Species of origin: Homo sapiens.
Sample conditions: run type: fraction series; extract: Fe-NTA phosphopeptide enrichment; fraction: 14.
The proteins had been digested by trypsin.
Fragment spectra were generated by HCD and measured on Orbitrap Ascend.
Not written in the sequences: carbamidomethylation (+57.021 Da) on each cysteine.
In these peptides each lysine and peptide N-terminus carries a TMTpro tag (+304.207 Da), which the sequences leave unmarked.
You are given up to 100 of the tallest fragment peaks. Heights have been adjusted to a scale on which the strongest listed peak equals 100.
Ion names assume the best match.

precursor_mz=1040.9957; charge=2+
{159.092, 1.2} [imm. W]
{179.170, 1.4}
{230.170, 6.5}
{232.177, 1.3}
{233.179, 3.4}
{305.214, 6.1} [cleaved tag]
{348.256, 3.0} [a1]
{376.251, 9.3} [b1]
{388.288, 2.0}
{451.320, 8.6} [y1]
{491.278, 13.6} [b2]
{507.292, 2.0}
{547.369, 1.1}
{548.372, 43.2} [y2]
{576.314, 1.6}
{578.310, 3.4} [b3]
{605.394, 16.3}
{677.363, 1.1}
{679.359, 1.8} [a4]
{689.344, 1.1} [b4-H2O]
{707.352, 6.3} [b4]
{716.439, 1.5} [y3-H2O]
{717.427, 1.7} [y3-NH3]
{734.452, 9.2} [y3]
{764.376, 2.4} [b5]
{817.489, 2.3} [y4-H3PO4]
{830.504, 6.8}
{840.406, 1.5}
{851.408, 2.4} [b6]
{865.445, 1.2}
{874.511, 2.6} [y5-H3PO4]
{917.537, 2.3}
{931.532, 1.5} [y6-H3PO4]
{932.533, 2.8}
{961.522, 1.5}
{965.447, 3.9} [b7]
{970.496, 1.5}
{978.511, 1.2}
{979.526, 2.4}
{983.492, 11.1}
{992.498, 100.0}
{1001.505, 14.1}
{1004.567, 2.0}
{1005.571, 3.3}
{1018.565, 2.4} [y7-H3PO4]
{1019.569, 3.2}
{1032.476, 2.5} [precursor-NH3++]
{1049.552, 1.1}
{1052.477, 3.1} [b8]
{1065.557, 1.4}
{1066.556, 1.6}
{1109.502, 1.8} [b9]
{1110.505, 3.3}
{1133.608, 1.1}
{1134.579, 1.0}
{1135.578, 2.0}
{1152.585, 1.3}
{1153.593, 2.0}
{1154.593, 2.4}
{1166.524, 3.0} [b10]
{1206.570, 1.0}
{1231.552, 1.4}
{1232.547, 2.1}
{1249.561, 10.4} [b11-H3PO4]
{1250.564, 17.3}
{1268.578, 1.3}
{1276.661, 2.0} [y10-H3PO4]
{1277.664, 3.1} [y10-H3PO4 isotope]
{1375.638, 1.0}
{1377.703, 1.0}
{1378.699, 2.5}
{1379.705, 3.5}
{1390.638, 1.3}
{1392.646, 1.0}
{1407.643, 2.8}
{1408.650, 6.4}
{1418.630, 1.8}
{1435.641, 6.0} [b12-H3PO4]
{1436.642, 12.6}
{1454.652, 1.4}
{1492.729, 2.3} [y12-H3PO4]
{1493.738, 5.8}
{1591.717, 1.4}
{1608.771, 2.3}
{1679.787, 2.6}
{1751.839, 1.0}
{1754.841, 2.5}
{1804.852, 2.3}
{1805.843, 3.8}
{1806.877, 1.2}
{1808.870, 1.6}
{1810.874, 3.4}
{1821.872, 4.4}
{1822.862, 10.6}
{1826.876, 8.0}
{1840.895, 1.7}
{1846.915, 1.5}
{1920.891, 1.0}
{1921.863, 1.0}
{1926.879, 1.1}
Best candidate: ADSEGSNSGGT[Phospho]WPK, high
Mods: phosphorylation on T11
Elemental formula: C73[13C]14H136N19[15N]4O33P
Calculated monoisotopic mass: 2079.9760 Da
Precursor error: +0.4 ppm
Intensity explained: 33%
Backbone bonds with an ion: 13 of 13
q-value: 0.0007
Source protein: Disks large homolog 5 (DLG5, Q8TDM6)
Organism: Homo sapiens
Precursor neutral mass: 2079.977 Da
Order not fixed by the main ion series: none